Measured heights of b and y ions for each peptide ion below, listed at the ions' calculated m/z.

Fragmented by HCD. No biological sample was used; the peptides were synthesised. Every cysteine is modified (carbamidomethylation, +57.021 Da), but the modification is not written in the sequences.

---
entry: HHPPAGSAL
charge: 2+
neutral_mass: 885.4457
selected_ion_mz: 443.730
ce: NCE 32
peaks:
  132.102: 85  # y1
  203.139: 30  # y2
  275.125: 100  # b2
  299.148: 19  # b6²⁺
  342.664: 28  # b7²⁺
  597.289: 18  # b6
  612.335: 18  # y7
  684.321: 20  # b7
  755.358: 18  # b8

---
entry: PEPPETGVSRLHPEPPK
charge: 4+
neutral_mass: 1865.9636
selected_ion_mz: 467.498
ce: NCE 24
peaks:
  147.113: 1  # y1
  227.103: 19  # b2
  284.160: 12  # y5²⁺
  324.155: 3  # b3
  341.218: 8  # y3
  421.208: 1  # b4
  434.226: 2  # b12³⁺
  439.914: 3  # y12³⁺
  466.577: 2  # b13³⁺
  509.591: 2  # b14³⁺
  515.279: 7  # y14³⁺
  530.799: 1  # y9²⁺
  541.942: 5  # b15³⁺
  547.630: 100  # y15³⁺
  550.251: 2  # b5
  567.314: 2  # y5
  608.844: 4  # y11²⁺
  650.836: 14  # b12²⁺
  659.367: 3  # y12²⁺
  699.362: 2  # b13²⁺
  772.415: 3  # y14²⁺

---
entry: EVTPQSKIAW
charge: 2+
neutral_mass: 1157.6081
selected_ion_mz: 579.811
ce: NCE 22
peaks:
  205.097: 63  # y1
  229.118: 25  # b2
  276.134: 37  # y2
  330.166: 31  # b3
  389.218: 2  # y3
  415.232: 100  # y7²⁺
  442.248: 4  # b8²⁺
  465.756: 68  # y8²⁺
  477.766: 8  # b9²⁺
  517.313: 4  # y4
  604.345: 9  # y5
  732.404: 3  # y6
  770.404: 3  # b7
  829.457: 93  # y7
  883.488: 24  # b8
  930.504: 29  # y8
  954.525: 50  # b9

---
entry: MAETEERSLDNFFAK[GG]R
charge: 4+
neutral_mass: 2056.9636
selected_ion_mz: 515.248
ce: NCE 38
peaks:
  175.119: 26  # y1
  203.085: 20  # b2
  244.651: 2  # y3²⁺
  318.185: 4  # y4²⁺
  332.127: 8  # b3
  417.257: 20  # y2
  433.175: 2  # b4
  467.700: 1  # b8²⁺
  488.294: 100  # y3
  581.756: 2  # b10²⁺
  635.362: 79  # y4
  684.363: 3  # y10²⁺
  748.884: 4  # y11²⁺
  782.431: 10  # y5
  813.405: 5  # y12²⁺
  847.361: 2  # b7
  863.929: 16  # y13²⁺
  896.474: 4  # y6
  934.393: 2  # b8
  1011.501: 2  # y7
  1047.478: 2  # b9
  1162.505: 16  # b10
  1276.547: 9  # b11

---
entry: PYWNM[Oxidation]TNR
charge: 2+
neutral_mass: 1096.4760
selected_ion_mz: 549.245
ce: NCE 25
peaks:
  175.119: 3  # y1
  261.123: 53  # b2
  289.162: 3  # y2
  390.210: 6  # y3
  419.187: 7  # y6²⁺
  447.203: 10  # b3
  500.719: 14  # y7²⁺
  537.245: 9  # y4
  561.246: 4  # b4
  651.288: 33  # y5
  708.281: 2  # b5
  837.367: 100  # y6
  1000.431: 32  # y7

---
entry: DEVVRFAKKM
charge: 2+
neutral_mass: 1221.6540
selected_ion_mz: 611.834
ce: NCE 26
peaks:
  150.058: 1  # y1
  245.077: 7  # b2
  278.153: 28  # y2
  344.145: 4  # b3
  406.248: 4  # y3
  489.799: 6  # y8²⁺
  537.309: 100  # b9²⁺
  554.321: 14  # y9²⁺
  599.315: 3  # b5
  624.354: 1  # y5
  746.383: 2  # b6
  780.455: 2  # y6
  817.420: 7  # b7
  879.523: 3  # y7
  945.515: 36  # b8

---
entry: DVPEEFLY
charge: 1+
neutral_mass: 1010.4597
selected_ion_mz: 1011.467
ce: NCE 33
peaks:
  182.081: 8  # y1
  215.103: 17  # b2
  295.165: 48  # y2
  312.155: 11  # b3
  441.198: 17  # b4
  570.241: 78  # b5
  717.309: 46  # b6
  797.372: 100  # y6
  830.393: 25  # b7

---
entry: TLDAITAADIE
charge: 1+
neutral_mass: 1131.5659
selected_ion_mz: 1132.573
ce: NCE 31
peaks:
  215.139: 27  # b2
  330.166: 38  # b3
  401.203: 100  # b4
  514.287: 24  # b5
  615.335: 18  # b6
  686.372: 12  # b7
  872.436: 19  # b9

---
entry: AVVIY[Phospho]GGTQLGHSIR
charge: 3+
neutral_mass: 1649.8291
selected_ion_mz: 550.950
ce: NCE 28
peaks:
  171.113: 45  # b2
  175.119: 10  # y1
  270.181: 21  # b3
  285.161: 2  # y5²⁺
  288.203: 2  # y2
  375.235: 11  # y3
  484.767: 3  # y9²⁺
  512.294: 7  # y4
  513.278: 26  # y10²⁺
  569.315: 26  # y5
  626.295: 7  # b5
  634.793: 100  # y11²⁺
  682.399: 10  # y6
  691.335: 95  # y12²⁺
  740.869: 54  # y13²⁺
  810.458: 7  # y7
  911.506: 3  # y8
  968.527: 4  # y9
  1025.549: 16  # y10
  1268.578: 11  # y11

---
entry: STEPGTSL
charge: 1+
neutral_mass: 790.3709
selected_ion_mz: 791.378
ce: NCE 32
peaks:
  189.087: 6  # b2
  219.134: 4  # y2
  320.182: 4  # y3
  377.203: 2  # y4
  472.204: 1  # b5
  474.256: 100  # y5
  573.251: 2  # b6
  603.298: 2  # y6
  660.284: 2  # b7

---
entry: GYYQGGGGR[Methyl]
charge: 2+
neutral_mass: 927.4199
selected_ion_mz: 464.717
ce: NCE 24
peaks:
  221.092: 18  # b2
  273.143: 6  # y6²⁺
  303.178: 3  # y3
  354.675: 41  # y7²⁺
  360.199: 12  # y4
  384.155: 13  # b3
  417.220: 100  # y5
  436.206: 2  # y8²⁺
  512.214: 2  # b4
  545.279: 51  # y6
  569.235: 1  # b5
  708.342: 33  # y7